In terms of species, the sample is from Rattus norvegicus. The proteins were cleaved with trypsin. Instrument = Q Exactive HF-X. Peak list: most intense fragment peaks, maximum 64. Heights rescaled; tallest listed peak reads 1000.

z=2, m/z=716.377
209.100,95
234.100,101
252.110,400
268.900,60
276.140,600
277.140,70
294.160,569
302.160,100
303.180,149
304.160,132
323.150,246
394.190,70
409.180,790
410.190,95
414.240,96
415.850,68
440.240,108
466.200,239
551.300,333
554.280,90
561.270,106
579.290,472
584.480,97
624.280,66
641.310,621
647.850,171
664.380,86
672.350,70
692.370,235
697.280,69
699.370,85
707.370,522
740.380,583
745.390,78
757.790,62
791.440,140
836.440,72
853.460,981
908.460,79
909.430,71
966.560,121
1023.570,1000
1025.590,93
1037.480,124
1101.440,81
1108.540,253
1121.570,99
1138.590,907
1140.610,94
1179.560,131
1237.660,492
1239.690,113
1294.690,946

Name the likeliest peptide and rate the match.
HGVDGILVSNHGAR - firm

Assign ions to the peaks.
y3	303.180
y4	440.240
y5	554.280
y6	641.310
y7	740.380
y8	853.460
y9	966.560
y10	1023.570
y11	1138.590
y12	1237.660
y13	1294.690
y13^2	647.850
b3	294.160
b4	409.180
b5	466.200
b6	579.290
b7	692.370
b8	791.440
y6-NH3	624.280
y8-NH3	836.440
y11-NH3	1121.570
b3-H2O	276.140
b6-H2O	561.270
a7	664.380
parent-H2O^2	707.370
internal NH	252.110

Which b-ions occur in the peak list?
b3, b4, b5, b6, b7 and b8.

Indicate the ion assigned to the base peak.
The signal at m/z 1023.570 corresponds to y10, namely the last 10 residues (GILVSNHGAR), charge 1+.

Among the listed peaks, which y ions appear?
y3, y4, y5, y6, y7, y8, y9, y10, y11, y12 and y13.